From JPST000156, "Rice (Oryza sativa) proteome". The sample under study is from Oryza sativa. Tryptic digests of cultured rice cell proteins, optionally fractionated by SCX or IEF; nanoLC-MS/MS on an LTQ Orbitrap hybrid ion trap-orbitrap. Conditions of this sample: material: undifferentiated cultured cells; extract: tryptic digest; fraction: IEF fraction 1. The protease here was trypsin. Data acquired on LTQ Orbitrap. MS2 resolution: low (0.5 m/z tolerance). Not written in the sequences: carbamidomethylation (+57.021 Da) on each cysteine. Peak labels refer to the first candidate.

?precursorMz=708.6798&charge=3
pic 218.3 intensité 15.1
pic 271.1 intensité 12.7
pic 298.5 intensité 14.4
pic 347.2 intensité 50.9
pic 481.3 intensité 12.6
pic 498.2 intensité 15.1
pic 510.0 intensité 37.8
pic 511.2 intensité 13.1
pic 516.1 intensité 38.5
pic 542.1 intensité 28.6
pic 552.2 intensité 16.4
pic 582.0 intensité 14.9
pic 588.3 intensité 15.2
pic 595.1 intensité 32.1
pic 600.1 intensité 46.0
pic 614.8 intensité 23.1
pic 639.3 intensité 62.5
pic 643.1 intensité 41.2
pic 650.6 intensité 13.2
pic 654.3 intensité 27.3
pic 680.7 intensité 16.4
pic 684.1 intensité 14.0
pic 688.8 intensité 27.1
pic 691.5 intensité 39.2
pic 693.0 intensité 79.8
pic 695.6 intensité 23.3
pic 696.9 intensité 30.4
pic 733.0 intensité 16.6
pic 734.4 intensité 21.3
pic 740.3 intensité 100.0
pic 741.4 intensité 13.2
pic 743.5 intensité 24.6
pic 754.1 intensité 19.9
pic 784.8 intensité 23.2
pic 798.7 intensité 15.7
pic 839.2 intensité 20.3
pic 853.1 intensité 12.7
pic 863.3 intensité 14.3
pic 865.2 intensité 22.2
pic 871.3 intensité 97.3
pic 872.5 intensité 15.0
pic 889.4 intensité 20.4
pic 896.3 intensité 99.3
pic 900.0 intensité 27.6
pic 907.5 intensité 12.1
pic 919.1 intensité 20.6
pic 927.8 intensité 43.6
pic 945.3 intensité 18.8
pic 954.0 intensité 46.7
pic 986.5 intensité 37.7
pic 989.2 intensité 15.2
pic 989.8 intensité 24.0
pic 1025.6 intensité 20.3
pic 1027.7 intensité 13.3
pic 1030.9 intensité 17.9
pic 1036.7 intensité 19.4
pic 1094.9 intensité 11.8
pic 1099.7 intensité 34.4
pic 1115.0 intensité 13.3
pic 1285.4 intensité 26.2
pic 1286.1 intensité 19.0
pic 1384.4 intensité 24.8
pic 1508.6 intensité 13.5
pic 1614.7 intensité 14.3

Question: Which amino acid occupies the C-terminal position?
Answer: Lysine, K.

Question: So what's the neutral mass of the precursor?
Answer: By the relation M = (m/z − 1.00728) × 3, M is 2123.018 Da.

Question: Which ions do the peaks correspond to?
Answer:
218.3 y2 +AK
347.2 y3 +E
510.0 y4 +Y
639.3 y5 +E
740.3 y6 +T
839.2 y7 +V
896.3 y8 +G
1025.6 y9 +E
863.3 y16 2+
927.8 y17 2+ +E
271.1 b3 +NGV
600.1 b6 +ESI
871.3 b9 +ISA
986.5 b10 +D
1099.7 b11 +L
614.8 b12 2+ +E
1285.4 b13 +G
643.1 b13 2+
1384.4 b14 +V
693.0 b14 2+
743.5 b15 2+ +T
1614.7 b16 +E
889.4 b17 2+ +Y
954.0 b18 2+ +E
989.8 b19 2+ +A
734.4 b15-H2O 2+
741.4 y6 isotope

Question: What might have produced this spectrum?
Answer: NGVESIISADLEGVTEYEAK
Assignment confidence: secure, 99%